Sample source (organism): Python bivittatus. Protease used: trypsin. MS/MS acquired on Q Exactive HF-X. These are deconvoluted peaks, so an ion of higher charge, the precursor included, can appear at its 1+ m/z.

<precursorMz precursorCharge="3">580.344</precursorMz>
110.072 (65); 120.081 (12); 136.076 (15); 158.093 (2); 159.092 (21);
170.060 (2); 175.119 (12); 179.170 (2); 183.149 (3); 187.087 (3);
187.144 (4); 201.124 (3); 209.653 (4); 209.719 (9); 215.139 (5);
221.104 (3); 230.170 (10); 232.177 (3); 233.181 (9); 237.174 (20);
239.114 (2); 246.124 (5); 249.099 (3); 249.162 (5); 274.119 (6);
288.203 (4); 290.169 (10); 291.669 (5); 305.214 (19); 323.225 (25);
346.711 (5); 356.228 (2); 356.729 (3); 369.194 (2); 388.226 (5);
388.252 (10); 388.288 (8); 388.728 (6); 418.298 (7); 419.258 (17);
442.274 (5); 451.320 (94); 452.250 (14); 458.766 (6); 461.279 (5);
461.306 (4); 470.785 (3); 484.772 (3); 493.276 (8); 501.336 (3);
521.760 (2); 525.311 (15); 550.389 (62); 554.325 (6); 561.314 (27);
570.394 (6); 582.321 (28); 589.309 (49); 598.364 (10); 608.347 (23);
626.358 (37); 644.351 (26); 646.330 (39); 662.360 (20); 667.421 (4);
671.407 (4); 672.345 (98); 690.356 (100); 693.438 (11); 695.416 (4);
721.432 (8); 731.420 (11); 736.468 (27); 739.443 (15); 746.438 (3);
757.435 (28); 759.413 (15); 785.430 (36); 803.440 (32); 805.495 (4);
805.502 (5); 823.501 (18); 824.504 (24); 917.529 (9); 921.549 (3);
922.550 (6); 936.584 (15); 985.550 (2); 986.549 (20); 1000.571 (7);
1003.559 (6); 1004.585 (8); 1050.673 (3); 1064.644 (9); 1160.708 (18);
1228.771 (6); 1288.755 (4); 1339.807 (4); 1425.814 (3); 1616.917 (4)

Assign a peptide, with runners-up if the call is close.
[TMTpro]-M[Oxidation]HTLLSWVK[TMTpro], probability 0.99

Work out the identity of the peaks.
ion	m/z
immonium H	110.072
immonium W	159.092
internal-TL-CO	187.144
internal-LS	201.124
internal-TL	215.139
internal-HT-H2O	221.104
internal-HT	239.114
internal-SW-CO	246.124
internal-SW	274.119
intact tag	305.214
y1	451.320
b1	452.250
b5^2+	458.766
b6-H2O^2+	493.276
b2-CH4SO	525.311
y2	550.389
a2	561.314
b2	589.309
b3-CH4SO	626.358
a3	662.360
b3-H2O	672.345
b3	690.356
y3	736.468
b4-CH4SO	739.443
b4-H2O	785.430
b4	803.440
y4-H2O	805.495
y4	823.501
y5	936.584
b6-H2O	985.550
b6	1003.559

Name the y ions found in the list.
y1, y2, y3, y4 and y5.